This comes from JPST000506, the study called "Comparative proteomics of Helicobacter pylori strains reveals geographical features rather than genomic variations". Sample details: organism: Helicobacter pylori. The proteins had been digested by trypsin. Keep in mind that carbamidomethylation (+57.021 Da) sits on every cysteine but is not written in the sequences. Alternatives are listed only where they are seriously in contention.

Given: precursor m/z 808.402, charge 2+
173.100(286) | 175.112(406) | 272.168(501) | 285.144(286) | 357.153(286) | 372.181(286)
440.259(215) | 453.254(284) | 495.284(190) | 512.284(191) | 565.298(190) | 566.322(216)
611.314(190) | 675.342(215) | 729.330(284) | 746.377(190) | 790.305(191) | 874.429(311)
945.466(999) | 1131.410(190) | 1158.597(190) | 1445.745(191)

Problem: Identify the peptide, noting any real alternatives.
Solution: {"GITADNVAQAYHISR": "99%"}

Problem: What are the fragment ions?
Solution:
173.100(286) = ? | 175.112(406) = y1 | 272.168(501) = ? | 285.144(286) = ? | 357.153(286) = ? | 372.181(286) = ?
440.259(215) = ? | 453.254(284) = ? | 495.284(190) = ? | 512.284(191) = y4 | 565.298(190) = ? | 566.322(216) = ?
611.314(190) = ? | 675.342(215) = y5 | 729.330(284) = y6-NH3 | 746.377(190) = y6 | 790.305(191) = ? | 874.429(311) = y7
945.466(999) = y8 | 1131.410(190) = ? | 1158.597(190) = y10 | 1445.745(191) = ?